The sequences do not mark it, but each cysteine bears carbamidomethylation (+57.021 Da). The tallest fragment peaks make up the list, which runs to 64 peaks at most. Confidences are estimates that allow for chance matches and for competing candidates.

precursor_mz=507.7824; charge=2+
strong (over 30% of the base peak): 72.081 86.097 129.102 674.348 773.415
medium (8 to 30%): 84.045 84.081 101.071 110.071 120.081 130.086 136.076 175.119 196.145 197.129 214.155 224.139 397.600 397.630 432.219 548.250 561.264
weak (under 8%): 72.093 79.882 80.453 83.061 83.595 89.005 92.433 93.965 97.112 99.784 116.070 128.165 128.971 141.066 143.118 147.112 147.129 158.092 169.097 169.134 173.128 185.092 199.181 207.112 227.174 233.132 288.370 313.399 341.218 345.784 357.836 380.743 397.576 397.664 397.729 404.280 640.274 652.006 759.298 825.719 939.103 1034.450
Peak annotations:
175.119  y1
432.219  y3
561.264  y4
674.348  y5
773.415  y6
341.218  b3
158.092  y1-NH3
224.139  b2-H2O
101.071  a1
214.155  a2
72.081  imm V
84.045  imm E-H2O
86.097  imm L/I
Suggested sequence: QLVLEQER
How sure: confident
Molecular formula: C43H75N13O15 | Calculated monoisotopic mass: 1013.5506 Da | Error: -0.3 ppm | Share of listed intensity explained: 56% | From protein: Putative oxysterol-binding protein 1 (G4VD90) | Precursor neutral mass: 1013.550 Da | Residues whose order the peaks leave open: Q1-L2, Q6-E7

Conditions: Organism of origin: Schistosoma mansoni. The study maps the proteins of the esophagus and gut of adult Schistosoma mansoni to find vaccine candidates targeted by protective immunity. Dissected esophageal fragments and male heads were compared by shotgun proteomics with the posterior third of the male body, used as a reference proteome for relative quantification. Recorded for this sample: material: esophageal fragment; time: adult, 45 days after mouse infection. The protease used was trypsin.